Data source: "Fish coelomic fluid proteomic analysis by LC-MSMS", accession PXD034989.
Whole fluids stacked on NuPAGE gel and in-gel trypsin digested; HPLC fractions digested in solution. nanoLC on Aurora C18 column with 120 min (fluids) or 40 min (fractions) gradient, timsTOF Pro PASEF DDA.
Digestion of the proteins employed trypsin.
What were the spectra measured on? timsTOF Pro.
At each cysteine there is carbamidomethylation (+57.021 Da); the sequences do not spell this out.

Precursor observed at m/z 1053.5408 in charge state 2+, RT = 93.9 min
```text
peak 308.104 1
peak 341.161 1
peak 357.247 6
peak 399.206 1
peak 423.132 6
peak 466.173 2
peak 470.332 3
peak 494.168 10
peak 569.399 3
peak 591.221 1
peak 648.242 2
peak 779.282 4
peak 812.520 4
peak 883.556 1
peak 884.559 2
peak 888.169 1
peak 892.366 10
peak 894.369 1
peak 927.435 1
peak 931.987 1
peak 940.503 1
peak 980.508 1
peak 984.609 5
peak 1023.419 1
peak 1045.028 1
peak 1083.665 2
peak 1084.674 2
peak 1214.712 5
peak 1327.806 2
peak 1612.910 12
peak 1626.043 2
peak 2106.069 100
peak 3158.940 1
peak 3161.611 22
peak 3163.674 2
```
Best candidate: FCDAPGMIMVTAGSVVLPLK, almost certain
Mods: only the fixed ones
Molecular formula: C94H156N22O26S3
Share of listed intensity explained: 83%
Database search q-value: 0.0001
Labelled peaks:
308.104: b2
357.247: y3
399.206: int. PGMI
423.132: b3
466.173: a4
470.332: y4
494.168: b4
569.399: y5
591.221: b5
648.242: b6
779.282: b7
812.520: y8
883.556: y9
892.366: b8
984.609: y10
1045.028: precursor-NH3^2
1083.665: y11
1084.674: y11 isotope
1214.712: y12
1327.806: y13
1612.910: y16
2106.069: precursor